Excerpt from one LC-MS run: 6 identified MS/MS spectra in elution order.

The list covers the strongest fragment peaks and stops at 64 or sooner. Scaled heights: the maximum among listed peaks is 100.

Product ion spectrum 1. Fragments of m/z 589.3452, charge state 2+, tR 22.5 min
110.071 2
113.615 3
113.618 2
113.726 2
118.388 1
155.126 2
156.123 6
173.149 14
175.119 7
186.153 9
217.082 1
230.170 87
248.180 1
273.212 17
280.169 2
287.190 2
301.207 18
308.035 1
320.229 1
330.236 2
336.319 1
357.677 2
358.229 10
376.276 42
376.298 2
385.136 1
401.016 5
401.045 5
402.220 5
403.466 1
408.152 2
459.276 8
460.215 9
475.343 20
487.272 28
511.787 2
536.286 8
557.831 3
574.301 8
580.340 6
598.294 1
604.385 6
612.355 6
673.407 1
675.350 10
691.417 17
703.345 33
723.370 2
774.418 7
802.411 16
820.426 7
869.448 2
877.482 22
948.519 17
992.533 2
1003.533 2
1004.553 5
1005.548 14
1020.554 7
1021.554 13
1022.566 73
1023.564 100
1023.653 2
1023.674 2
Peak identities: 376.276 = y1 +K(+229.16), 475.343 = y2 +V, 604.385 = y3 +E, 691.417 = y4 +S, 877.482 = y6 +GE, 301.207 = b1 +(+229.16)-A, 358.229 = b2 +G, 487.272 = b3 +E, 574.301 = b4 +S, 703.345 = b5 +E, 802.411 = b6 +V, 673.407 = y4-H2O, 402.220 = y5-NH3^2+, 273.212 = a1, 330.236 = a2, 459.276 = a3, 675.350 = a5, 774.418 = a6, 580.340 = precursor-H2O^2+, 230.170 = intact tag
Best candidate: (+229.16)-AGESEVK(+229.16) (confidence 99%)
Molecular formula: C45[13C]8H90N10[15N]2O17; Monoisotopic mass: 1176.6756 Da; Mass error: +0.2 ppm; Explained intensity: 51%; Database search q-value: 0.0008

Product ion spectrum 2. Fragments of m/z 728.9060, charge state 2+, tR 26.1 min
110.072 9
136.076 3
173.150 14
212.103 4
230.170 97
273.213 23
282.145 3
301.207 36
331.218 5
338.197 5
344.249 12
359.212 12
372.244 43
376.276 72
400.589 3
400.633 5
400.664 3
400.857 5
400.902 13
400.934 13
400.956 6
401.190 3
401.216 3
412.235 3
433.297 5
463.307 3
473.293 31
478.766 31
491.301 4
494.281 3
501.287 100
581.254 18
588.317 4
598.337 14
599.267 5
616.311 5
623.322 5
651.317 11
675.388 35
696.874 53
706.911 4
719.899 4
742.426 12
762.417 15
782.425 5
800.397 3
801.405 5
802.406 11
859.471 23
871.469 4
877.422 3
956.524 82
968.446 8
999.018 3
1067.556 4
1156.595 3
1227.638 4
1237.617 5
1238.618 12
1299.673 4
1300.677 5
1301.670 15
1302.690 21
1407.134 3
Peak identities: 376.276 = y1 +K(+229.16), 491.301 = y2 +D, 675.388 = y4 +PS, 762.417 = y5 +S, 859.471 = y6 +P, 956.524 = y7 +P, 478.766 = y7^2+, 1156.595 = y9 +AE, 301.207 = b1 +(+229.16)-A, 372.244 = b2 +A, 501.287 = b3 +E, 598.337 = b4 +P, 782.425 = b6 +PS, 1067.556 = y8-H2O, 273.213 = a1, 344.249 = a2, 473.293 = a3, 719.899 = precursor-H2O^2+, 282.145 = int. PPS, 581.254 = int. PPSPSD, 230.170 = intact tag
Best candidate: (+229.16)-AAEPPSPSDK(+229.16) (confidence 99%)
Molecular formula: C58[13C]8H107N13[15N]2O21; Monoisotopic mass: 1455.7975 Da; Mass error: -0.0 ppm; Explained intensity: 67%; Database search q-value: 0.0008

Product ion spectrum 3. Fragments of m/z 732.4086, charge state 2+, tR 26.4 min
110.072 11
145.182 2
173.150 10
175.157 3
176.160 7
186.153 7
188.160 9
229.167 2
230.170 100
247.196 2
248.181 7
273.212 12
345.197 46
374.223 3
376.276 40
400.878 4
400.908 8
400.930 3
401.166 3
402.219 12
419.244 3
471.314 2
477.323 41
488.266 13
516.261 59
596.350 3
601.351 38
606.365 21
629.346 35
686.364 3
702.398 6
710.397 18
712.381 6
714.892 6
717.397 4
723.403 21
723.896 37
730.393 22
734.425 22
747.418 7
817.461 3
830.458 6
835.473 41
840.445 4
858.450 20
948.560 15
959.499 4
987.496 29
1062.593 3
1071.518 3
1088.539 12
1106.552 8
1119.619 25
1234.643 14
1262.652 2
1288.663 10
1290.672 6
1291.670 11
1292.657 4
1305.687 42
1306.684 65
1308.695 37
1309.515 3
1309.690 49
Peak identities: 376.276 = y1 +K(+229.16), 477.323 = y2 +T, 606.365 = y3 +E, 734.425 = y4 +Q, 835.473 = y5 +T, 948.560 = y6 +I, 1062.593 = y7 +N, 1119.619 = y8 +G, 345.197 = b1 +(+229.16)-D, 402.219 = b2 +G, 516.261 = b3 +N, 629.346 = b4 +I, 730.393 = b5 +T, 858.450 = b6 +Q, 987.496 = b7 +E, 1088.539 = b8 +T, 717.397 = y4-NH3, 817.461 = y5-H2O, 712.381 = b5-H2O, 840.445 = b6-H2O, 1071.518 = b8-NH3, 374.223 = a2, 488.266 = a3, 601.351 = a4, 702.398 = a5, 830.458 = a6, 959.499 = a7, 723.403 = precursor-H2O^2+, 723.896 = precursor-NH3^2+, 230.170 = intact tag
Best candidate: (+229.16)-DGNITQETK(+229.16) (confidence 99%)
Molecular formula: C56[13C]8H108N14[15N]2O22; Monoisotopic mass: 1462.8033 Da; Mass error: -0.5 ppm; Explained intensity: 64%; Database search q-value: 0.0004

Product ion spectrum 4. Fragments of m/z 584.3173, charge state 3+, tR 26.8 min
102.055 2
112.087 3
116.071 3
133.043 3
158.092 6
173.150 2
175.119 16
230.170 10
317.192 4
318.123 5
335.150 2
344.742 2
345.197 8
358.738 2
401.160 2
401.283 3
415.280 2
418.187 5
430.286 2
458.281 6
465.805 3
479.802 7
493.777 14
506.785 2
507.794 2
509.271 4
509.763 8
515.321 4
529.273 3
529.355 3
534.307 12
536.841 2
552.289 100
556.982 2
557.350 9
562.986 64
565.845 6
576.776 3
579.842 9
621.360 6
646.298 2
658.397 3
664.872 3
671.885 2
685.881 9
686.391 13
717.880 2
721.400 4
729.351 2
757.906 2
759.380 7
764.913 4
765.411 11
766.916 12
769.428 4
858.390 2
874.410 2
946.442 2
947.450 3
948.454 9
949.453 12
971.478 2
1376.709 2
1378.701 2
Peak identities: 175.119 = y1 +R, 317.192 = y3 +AA, 358.738 = b2^2+ +(+229.16)-EK(+229.16), 415.280 = b3^2+ +L, 479.802 = b4^2+ +E, 515.321 = b5^2+ +A, 579.842 = b6^2+ +E, 717.880 = b8^2+ +M(+15.99)E, 158.092 = y1-NH3, 529.273 = y5-CH4SO, 729.351 = y7-CH4SO, 858.390 = y8-CH4SO, 971.478 = y9-CH4SO, 562.986 = precursor-CH4SO^3+, 102.055 = immonium E, 112.087 = immonium R-NH3, 230.170 = intact tag
Best candidate: (+229.16)-EK(+229.16)LEAEM(+15.99)EAAR (confidence 90%)
Molecular formula: C68[13C]8H129N17[15N]2O25S; Monoisotopic mass: 1749.9337 Da; Mass error: -2.1 ppm; Explained intensity: 30%; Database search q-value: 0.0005

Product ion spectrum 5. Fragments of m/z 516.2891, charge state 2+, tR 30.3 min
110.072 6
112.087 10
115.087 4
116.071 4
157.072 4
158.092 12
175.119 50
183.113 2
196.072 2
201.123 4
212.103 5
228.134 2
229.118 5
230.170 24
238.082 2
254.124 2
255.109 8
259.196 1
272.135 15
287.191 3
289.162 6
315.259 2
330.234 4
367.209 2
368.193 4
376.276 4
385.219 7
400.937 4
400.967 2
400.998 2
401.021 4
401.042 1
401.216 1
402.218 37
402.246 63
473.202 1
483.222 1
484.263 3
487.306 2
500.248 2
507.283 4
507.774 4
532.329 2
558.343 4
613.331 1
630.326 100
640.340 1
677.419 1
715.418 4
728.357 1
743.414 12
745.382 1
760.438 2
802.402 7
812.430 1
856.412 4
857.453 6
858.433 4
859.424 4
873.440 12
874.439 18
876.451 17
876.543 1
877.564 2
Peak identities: 175.119 = y1 +R, 289.162 = y2 +N, 402.246 = y3 +L, 745.382 = y6 +DLD, 287.191 = b1 +(+229.16)-G, 402.218 = b2 +D, 630.326 = b4 +LD, 743.414 = b5 +L, 857.453 = b6 +N, 158.092 = y1-NH3, 272.135 = y2-NH3, 385.219 = y3-NH3, 500.248 = y4-NH3, 613.331 = y5-NH3, 728.357 = y6-NH3, 259.196 = a1, 487.306 = a3, 715.418 = a5, 507.283 = precursor-H2O^2+, 507.774 = precursor-NH3^2+, 201.123 = int. DL-CO, 228.134 = int. LN, 229.118 = int. DL, 112.087 = immonium R-NH3, 230.170 = intact tag
Best candidate: (+229.16)-GDLDLNR (confidence 90%)
Molecular formula: C40[13C]4H75N12[15N]O15; Monoisotopic mass: 1030.5610 Da; Mass error: +2.6 ppm; Explained intensity: 71%; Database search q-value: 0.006

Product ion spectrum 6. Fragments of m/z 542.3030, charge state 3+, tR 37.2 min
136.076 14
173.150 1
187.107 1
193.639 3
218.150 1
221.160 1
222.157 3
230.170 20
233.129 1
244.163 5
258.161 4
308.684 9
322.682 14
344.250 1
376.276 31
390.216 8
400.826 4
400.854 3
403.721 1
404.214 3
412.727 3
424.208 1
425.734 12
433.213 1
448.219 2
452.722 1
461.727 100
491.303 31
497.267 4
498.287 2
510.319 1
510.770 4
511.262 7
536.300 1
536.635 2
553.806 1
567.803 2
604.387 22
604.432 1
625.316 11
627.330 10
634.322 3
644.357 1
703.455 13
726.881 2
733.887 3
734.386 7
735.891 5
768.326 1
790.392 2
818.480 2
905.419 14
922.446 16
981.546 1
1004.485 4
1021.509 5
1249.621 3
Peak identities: 376.276 = y1 +K(+229.16), 491.303 = y2 +D, 604.387 = y3 +L, 703.455 = y4 +V, 818.480 = y5 +D, 981.546 = y6 +Y, 193.639 = b1^2+ +(+229.16)-R, 258.161 = b2^2+ +E, 644.357 = b3 +E, 322.682 = b3^2+, 404.214 = b4^2+ +Y, 922.446 = b5 +D, 461.727 = b5^2+, 1021.509 = b6 +V, 511.262 = b6^2+, 567.803 = b7^2+ +L, 1249.621 = b8 +D, 625.316 = b8^2+, 498.287 = b2-NH3, 627.330 = b3-NH3, 790.392 = b4-NH3, 905.419 = b5-NH3, 452.722 = b5-H2O^2+, 1004.485 = b6-NH3, 536.300 = precursor-H2O^3+, 136.076 = immonium Y, 230.170 = intact tag, 536.635 = precursor-H2O^3+ iso1
Best candidate: (+229.16)-REEYDVLDK(+229.16) (confidence 99%)
Molecular formula: C66[13C]8H119N15[15N]2O23; Monoisotopic mass: 1623.8874 Da; Mass error: -0.1 ppm; Explained intensity: 78%; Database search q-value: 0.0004

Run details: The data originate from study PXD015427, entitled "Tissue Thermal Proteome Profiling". Sample organism: Rattus norvegicus. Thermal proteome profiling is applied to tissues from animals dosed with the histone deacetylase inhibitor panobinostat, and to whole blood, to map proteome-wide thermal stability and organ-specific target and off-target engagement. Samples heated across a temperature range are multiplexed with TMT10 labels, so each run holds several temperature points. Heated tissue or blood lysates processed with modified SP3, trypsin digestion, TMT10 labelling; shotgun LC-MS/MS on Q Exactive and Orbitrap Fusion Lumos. Enzyme: trypsin. Peptide fragmentation: HCD.